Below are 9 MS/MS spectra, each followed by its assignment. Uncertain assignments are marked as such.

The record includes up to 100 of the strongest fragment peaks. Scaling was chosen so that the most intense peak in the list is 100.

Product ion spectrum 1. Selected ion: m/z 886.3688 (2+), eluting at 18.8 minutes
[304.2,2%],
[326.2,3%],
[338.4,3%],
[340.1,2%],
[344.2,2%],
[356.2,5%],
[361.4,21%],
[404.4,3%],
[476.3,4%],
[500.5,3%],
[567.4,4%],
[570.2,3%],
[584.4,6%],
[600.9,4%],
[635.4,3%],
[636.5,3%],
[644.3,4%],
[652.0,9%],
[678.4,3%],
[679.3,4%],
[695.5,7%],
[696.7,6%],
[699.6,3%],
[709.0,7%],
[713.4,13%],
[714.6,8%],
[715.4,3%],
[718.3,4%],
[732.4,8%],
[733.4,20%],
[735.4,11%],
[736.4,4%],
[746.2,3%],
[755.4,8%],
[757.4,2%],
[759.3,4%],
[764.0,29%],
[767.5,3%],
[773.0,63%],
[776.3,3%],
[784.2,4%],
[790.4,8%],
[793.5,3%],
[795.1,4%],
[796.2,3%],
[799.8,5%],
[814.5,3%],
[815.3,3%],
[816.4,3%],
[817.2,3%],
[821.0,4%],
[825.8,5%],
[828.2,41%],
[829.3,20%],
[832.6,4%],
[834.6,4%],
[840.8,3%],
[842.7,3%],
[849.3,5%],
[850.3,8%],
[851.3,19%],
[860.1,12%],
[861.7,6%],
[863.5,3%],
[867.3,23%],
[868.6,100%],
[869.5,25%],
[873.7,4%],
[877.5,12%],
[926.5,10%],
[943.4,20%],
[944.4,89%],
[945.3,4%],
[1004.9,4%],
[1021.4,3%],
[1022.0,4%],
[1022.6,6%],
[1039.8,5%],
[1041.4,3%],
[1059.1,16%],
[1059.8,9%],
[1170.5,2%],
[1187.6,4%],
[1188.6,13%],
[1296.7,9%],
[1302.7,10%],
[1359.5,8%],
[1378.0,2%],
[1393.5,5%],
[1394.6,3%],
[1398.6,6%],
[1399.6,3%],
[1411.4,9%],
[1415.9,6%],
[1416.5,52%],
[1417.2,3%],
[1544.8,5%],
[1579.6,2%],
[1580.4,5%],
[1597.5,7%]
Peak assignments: -
Peptide: unknown
Observed mass: 1770.723 Da

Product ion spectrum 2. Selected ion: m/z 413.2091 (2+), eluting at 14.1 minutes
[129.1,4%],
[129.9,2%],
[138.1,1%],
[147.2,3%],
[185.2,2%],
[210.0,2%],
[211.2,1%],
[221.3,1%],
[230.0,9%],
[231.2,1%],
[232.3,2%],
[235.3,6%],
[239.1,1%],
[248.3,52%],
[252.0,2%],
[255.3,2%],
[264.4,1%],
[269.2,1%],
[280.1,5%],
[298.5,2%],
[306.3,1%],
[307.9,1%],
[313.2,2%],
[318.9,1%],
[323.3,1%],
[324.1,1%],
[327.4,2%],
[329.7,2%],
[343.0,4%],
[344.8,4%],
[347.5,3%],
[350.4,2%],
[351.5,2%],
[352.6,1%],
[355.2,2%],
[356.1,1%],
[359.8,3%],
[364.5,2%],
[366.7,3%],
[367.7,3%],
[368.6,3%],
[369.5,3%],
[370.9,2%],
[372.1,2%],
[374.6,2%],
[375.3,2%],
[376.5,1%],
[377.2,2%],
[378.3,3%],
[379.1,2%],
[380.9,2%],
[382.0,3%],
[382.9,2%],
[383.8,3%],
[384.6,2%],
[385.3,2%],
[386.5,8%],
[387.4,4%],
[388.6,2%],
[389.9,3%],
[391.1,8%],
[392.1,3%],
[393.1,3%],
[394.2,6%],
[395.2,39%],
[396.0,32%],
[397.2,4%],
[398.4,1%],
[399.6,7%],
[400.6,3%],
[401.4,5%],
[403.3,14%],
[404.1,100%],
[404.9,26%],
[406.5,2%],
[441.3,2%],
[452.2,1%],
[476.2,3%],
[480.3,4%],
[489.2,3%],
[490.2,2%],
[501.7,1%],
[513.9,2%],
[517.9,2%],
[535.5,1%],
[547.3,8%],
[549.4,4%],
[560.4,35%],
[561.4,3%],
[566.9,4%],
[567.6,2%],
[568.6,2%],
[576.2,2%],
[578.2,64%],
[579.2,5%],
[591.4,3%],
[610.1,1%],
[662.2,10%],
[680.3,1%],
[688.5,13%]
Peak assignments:
147.2: y1+
248.3: y2+
591.4: y5+
688.5: y6+
235.3: b2+
578.2: b5+
560.4: b5-H2O+
230.0: y4-H2O++ or y2-H2O+
404.1: parent-H2O++
561.4: b5-H2O+ isotope
579.2: b5+ isotope
Peptide: HPDIDTK [60%]
Observed mass: 824.404 Da

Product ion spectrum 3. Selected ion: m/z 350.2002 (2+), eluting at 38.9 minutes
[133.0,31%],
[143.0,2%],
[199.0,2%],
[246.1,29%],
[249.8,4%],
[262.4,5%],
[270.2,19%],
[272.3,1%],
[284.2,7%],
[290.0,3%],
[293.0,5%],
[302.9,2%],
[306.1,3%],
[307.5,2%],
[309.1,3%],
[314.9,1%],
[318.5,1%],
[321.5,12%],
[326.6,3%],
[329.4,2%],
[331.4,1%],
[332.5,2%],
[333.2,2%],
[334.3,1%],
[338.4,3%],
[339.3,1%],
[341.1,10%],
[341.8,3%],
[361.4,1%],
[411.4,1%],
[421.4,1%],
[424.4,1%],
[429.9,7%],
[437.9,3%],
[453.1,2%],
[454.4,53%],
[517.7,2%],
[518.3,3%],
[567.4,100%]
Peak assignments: -
Peptide: no reliable match
Observed mass: 698.386 Da

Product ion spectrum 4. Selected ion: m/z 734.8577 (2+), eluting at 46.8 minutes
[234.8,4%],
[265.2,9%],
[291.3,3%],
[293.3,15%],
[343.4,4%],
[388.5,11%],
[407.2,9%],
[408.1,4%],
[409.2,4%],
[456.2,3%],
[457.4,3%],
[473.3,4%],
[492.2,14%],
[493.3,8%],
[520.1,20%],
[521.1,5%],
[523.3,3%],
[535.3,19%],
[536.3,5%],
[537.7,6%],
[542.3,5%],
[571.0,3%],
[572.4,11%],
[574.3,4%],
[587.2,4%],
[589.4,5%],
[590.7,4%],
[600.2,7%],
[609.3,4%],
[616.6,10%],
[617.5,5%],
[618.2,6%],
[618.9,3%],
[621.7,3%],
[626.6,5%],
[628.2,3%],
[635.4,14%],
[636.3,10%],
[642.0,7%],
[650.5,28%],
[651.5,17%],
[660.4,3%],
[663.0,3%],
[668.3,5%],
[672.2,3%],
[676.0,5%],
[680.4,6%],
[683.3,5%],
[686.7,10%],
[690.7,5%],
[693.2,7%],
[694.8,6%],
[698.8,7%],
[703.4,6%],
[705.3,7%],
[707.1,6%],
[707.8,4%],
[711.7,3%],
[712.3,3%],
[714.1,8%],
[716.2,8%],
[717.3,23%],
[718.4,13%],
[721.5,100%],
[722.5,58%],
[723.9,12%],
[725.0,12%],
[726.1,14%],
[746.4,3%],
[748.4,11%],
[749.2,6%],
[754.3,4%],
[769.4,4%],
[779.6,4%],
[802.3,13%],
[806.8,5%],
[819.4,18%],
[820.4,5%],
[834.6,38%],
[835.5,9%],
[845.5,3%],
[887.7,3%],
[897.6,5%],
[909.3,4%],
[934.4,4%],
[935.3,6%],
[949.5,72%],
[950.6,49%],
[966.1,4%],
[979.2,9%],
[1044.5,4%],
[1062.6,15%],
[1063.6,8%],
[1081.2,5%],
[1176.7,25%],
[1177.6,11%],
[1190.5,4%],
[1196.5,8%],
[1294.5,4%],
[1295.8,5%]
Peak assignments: -
Peptide: not identified
Observed mass: 1467.701 Da

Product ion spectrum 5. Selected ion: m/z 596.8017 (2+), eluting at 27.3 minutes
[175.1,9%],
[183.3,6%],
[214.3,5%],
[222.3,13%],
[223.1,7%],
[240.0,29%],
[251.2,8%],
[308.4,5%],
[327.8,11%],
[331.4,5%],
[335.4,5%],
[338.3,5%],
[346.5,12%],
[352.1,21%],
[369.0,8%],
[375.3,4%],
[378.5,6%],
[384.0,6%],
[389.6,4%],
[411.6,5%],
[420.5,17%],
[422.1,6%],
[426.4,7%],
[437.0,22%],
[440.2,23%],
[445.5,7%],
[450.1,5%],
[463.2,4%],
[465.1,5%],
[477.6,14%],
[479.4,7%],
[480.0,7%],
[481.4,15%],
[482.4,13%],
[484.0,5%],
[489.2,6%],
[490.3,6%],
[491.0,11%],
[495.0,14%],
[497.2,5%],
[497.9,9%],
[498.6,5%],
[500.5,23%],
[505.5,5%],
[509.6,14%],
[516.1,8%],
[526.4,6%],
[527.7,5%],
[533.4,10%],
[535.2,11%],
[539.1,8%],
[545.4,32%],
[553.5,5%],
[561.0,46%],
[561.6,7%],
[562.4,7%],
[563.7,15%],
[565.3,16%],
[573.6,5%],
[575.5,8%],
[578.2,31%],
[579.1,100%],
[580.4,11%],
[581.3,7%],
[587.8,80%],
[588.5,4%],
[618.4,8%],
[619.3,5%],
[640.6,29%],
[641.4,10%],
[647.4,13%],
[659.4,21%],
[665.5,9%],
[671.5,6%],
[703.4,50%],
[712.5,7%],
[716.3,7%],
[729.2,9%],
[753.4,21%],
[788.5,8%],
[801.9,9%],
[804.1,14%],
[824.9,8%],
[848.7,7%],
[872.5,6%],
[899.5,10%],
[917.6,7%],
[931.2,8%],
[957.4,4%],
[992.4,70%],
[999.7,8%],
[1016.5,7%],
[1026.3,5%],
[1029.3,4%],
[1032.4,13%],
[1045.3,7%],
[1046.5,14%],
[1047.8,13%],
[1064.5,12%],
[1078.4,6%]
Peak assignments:
526.4: y4+
640.6: y5+
753.4: y6+
240.0: b2+
369.0: b3+
440.2: b4+
917.6: b8+
1046.5: b9+
1064.5: y9-NH3+
352.1: b3-NH3+
422.1: b4-H2O+
535.2: b5-H2O+
899.5: b8-H2O+
587.8: parent-H2O++
641.4: y5+ isotope
Peptide: [Gln->pyro-Glu]-QQEALNHLEK [95%]
Modifications: cyclisation to pyroglutamate on the N-terminus
Calculated monoisotopic mass: 1191.5884 Da
Intensity explained: 22%
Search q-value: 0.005
Observed mass: 1191.589 Da

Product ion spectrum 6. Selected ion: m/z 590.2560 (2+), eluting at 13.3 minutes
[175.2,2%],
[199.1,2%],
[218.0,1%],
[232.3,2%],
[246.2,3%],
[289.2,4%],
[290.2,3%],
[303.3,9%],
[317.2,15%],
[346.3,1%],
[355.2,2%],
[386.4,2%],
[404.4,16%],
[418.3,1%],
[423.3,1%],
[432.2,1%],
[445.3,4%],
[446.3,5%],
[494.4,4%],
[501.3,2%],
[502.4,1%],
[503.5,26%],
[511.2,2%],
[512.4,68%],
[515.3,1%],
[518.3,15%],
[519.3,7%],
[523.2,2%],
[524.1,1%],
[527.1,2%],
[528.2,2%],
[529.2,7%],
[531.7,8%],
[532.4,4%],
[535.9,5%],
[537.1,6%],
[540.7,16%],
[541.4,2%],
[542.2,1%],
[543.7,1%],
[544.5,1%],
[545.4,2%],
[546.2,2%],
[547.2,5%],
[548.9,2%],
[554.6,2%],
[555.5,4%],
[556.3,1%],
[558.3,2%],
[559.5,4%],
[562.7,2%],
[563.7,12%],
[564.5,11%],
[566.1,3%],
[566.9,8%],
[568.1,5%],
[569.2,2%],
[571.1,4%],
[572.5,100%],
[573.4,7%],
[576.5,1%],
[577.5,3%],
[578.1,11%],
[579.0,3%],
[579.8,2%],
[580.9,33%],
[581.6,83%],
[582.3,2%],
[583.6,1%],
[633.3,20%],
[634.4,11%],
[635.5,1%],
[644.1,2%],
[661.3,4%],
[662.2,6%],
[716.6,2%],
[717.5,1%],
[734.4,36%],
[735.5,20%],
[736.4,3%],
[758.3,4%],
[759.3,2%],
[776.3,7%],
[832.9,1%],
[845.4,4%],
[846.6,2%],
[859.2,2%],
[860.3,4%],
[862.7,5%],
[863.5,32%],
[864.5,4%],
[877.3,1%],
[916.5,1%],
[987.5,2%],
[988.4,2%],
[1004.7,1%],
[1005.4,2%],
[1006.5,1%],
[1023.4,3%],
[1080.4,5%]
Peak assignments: -
Peptide: unidentified
Observed mass: 1178.497 Da

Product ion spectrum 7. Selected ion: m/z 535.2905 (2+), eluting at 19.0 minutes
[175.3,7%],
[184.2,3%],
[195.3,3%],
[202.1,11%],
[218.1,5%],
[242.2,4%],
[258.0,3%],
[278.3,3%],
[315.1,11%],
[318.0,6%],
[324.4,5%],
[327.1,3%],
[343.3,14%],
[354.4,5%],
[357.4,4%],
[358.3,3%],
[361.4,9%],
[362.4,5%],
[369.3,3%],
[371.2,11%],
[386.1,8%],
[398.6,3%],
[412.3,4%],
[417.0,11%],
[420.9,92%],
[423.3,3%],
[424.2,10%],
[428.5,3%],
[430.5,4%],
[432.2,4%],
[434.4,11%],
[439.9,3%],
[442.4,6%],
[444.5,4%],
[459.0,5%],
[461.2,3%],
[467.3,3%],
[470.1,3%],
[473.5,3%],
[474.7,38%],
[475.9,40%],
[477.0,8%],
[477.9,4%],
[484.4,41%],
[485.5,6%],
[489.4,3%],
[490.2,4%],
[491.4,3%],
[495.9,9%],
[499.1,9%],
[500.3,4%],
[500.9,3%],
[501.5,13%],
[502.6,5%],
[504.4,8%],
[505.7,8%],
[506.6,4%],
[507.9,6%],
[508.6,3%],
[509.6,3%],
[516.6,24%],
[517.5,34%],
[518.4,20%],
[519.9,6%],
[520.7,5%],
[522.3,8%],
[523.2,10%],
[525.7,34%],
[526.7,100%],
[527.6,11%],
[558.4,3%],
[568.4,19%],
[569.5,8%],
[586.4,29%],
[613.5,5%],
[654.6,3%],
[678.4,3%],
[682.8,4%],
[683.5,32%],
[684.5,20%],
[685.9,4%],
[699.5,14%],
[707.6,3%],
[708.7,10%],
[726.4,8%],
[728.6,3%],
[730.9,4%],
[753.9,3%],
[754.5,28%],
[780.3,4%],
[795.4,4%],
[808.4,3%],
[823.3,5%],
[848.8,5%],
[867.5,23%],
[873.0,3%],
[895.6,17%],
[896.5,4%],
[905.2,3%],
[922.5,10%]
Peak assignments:
175.3: y1+
371.2: y3+
484.4: y4+
613.5: y5+
684.5: y6+
420.9: y7++
586.4: b5+
699.5: b6+
895.6: b8+
369.3: b3-NH3+
568.4: b5-H2O+
202.1: a2+
526.7: parent-H2O++
485.5: y4+ isotope
569.5: b5-H2O+ isotope
896.5: b8+ isotope
Peptide: NDRAELPVR [98%]
Modifications: none
Calculated monoisotopic mass: 1068.5676 Da
Intensity explained: 36%
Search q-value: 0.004
Observed mass: 1068.566 Da

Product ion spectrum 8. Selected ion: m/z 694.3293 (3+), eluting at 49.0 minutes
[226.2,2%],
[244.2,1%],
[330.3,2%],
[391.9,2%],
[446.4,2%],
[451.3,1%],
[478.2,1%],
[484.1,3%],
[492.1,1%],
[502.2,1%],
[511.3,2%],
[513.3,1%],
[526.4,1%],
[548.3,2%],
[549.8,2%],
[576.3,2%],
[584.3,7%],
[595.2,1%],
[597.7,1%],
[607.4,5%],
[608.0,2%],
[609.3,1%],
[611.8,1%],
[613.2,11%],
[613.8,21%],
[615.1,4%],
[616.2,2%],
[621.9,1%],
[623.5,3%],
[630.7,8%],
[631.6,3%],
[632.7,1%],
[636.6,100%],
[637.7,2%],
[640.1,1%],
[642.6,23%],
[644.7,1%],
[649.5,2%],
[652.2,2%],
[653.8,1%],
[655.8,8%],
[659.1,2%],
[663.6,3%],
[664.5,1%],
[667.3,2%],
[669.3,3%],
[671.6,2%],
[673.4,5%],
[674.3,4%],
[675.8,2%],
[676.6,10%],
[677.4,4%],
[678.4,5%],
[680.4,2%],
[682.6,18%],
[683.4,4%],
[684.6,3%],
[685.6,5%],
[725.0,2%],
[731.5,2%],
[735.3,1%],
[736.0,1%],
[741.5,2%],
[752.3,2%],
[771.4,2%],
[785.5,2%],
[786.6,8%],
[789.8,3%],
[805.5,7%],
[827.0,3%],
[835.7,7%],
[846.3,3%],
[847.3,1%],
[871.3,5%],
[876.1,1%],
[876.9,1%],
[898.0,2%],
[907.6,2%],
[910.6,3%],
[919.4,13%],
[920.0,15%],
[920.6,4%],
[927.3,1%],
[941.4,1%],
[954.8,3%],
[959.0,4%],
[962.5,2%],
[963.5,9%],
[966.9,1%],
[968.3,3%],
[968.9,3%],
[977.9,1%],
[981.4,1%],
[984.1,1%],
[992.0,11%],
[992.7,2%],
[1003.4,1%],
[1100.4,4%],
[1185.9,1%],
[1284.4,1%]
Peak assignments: -
Peptide: unknown
Observed mass: 2079.966 Da

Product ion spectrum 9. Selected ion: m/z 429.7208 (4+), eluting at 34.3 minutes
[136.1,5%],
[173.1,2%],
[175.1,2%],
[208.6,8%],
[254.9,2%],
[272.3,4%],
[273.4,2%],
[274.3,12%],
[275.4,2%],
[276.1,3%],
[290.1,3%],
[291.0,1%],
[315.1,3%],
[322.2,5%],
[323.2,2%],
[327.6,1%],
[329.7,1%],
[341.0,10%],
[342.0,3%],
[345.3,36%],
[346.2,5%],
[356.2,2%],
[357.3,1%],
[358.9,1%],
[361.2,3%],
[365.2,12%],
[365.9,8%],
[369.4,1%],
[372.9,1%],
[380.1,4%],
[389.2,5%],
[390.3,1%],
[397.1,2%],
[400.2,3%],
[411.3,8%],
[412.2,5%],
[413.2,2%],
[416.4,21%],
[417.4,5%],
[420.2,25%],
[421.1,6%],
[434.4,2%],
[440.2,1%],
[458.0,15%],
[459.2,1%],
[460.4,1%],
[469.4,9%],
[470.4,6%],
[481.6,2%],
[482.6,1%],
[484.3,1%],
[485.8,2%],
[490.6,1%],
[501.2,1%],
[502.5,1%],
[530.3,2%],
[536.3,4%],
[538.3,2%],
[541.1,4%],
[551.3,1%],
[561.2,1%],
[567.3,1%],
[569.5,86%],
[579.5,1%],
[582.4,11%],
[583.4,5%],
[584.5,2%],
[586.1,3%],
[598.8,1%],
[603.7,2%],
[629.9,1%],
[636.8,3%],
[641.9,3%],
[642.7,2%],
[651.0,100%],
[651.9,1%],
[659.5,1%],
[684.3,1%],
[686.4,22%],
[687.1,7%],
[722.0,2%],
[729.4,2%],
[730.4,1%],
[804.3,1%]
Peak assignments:
274.3: y2+
345.3: y3+
416.4: y4+
208.6: y4++
541.1: b10++
569.5: b11++
651.0: b12++
686.4: b13++
458.0: b13+++
136.1: Imm-Y
417.4: y4+ isotope
Peptide: GGDHRPFLEAGYAAVR [90%]
Modifications: none
Calculated monoisotopic mass: 1714.8540 Da
Intensity explained: 58%
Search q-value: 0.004
Observed mass: 1714.854 Da

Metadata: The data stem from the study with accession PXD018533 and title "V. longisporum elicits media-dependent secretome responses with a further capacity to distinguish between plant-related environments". Sample species: Verticillium longisporum. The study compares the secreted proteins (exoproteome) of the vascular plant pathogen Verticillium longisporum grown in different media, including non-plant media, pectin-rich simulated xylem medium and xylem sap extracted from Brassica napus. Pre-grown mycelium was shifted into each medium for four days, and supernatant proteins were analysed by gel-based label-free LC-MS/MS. Experimental condition: strain: Vl43; material: culture supernatant (exoproteome); medium: simulated xylem medium; time: 4 days in test medium after 4 days pre-culture. Digestion of the proteins employed trypsin. Acquisition details: instrument LTQ Orbitrap Velos, fragmentation CID. Expect fragment mass errors of up to 0.5 m/z.